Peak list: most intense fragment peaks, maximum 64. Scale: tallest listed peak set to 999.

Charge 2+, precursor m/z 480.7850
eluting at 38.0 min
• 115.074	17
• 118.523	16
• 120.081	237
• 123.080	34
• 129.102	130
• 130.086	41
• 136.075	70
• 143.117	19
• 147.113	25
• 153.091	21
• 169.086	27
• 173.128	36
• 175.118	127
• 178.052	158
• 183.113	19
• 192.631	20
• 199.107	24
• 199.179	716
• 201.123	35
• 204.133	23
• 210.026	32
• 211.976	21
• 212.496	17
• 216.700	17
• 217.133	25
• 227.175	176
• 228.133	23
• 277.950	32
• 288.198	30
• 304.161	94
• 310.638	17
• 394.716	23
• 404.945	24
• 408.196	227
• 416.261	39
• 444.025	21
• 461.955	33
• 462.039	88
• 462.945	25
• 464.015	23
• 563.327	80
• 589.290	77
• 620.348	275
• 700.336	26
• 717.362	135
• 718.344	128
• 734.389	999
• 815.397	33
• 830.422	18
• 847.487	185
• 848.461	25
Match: LLNGFQLR - very strong
Elemental formula: C44H73N13O11
Precursor error: +0.2 ppm
Share of listed intensity explained: 63%
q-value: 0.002
From protein: RNA-binding protein Hfq (hfq, O31796)
Protein positions: 25-32
Organism: Bacillus subtilis
Precursor neutral mass: 959.555 Da
Peptide ends: one end was not made by the enzyme
Explained peaks:
120.08  F immonium
175.12  y1
199.18  a2
227.18  b2
228.13  internal LN
288.20  y2
416.26  y3
563.33  y4
620.35  y5
717.36  y6-NH3
734.39  y6
847.49  y7

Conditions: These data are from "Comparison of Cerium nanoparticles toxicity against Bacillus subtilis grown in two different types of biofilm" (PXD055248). The sample under study is from Bacillus subtilis. The study compares the proteome of Bacillus subtilis grown in two biofilm modes, pellicle biofilm and swarming, and the bacterial response to cerium oxide and SiO2 nanoparticles at high and low concentrations in each mode. Shotgun proteomics was used to find differences linked to growth mode, such as sporulation, and to nanoparticle exposure, such as iron homeostasis. Cell pellets lysed in urea/CTAB buffer, proteins embedded in photopolymerised polyacrylamide plugs, reduced, alkylated, in-gel trypsin digestion; nanoLC C18 (nanoACQUITY) coupled to Q Exactive Plus, positive mode, top-10 data-dependent HCD. Sample details: strain: NCIB3610. Proteolysis was carried out with trypsin.